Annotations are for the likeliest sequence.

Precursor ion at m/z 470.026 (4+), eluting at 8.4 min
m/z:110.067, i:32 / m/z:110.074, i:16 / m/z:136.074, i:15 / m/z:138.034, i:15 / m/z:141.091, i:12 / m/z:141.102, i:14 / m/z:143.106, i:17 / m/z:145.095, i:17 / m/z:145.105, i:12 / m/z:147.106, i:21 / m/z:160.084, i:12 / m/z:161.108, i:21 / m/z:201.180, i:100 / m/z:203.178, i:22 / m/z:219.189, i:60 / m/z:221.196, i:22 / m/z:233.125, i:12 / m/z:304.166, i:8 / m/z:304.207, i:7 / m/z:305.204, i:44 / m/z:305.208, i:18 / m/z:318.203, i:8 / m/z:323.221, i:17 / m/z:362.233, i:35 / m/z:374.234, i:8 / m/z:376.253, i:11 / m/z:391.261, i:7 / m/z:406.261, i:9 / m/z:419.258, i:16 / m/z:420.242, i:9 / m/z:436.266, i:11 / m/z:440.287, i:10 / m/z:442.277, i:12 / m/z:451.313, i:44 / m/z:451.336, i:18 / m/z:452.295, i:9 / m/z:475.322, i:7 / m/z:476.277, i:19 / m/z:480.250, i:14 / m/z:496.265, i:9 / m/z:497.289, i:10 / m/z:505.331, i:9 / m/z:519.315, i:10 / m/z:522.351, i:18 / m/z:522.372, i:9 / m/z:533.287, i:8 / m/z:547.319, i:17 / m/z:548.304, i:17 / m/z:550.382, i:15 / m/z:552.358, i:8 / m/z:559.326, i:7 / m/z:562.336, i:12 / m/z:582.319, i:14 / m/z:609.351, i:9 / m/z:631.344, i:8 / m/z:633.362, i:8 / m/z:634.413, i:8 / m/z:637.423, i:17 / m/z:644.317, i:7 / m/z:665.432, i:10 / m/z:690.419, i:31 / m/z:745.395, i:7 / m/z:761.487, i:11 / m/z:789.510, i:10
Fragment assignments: 451.31 y1 +K[+304.2054] | 550.38 y2 +V | 637.42 y3 +S | 609.35 y8++ | 362.23 b1 +[+304.2054]-G | 419.26 b2 +G | 547.32 b3 +Q | 391.26 a2 | 519.32 a3 | 110.07 imm H
Putative peptide: [+304.2054]-GGQIDLQSHSVK[+304.2054] (near certain, 99%)
Mods: an iTRAQ 8-plex tag on the N-terminus and an iTRAQ 8-plex tag on K12
Theoretical neutral mass: 1876.0628 Da
Intensity explained: 18%
Cleavages seen: 7 of 11
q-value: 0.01
Precursor neutral mass: 1876.075 Da
Stretches of unproven order: D5-H9

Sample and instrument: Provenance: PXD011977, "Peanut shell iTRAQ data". Material from Arachis hypogaea was analysed. Recorded for this sample: run type: fraction series; material: shell; extract: high-pH reversed-phase peptide fraction; itraq channels: mixed treatment conditions. Digested with trypsin. MS/MS acquired on TripleTOF 5600.